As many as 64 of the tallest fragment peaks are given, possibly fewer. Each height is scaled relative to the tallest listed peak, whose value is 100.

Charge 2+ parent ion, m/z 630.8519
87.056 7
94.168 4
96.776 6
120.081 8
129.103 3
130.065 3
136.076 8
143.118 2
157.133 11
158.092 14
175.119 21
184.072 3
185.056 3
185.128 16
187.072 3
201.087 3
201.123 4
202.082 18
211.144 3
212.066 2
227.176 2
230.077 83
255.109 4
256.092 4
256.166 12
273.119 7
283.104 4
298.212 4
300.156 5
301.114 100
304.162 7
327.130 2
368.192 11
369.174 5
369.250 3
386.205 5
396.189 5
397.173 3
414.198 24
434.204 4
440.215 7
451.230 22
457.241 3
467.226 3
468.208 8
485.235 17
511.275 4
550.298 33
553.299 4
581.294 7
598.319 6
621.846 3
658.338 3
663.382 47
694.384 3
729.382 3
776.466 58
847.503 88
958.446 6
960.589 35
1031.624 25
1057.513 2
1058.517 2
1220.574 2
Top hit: GD(+57.02)ALALLVFER (50%); alternatively (+57.02)-GDALALLVFER (10%)
The fragments leave the site open.
Neutral mass: 1259.689 Da
Ion assignments for the first candidate:
175.119 → y1
304.162 → y2
451.230 → y3
550.298 → y4
663.382 → y5
776.466 → y6
847.503 → y7
960.589 → y8
1031.624 → y9
230.077 → b2
301.114 → b3
414.198 → b4
485.235 → b5
598.319 → b6
158.092 → y1-NH3
434.204 → y3-NH3
212.066 → b2-H2O
283.104 → b3-H2O
396.189 → b4-H2O
467.226 → b5-H2O
202.082 → a2
273.119 → a3
386.205 → a4
457.241 → a5
621.846 → p-H2O²⁺
157.133 → int(AL-CO)
185.128 → int(AL)
227.176 → int(LL)
256.166 → int(ALA)
298.212 → int(LAL)
369.250 → int(ALAL)
120.081 → F immonium

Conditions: enzyme=trypsin. Fragmentation: HCD; instrument: Q Exactive.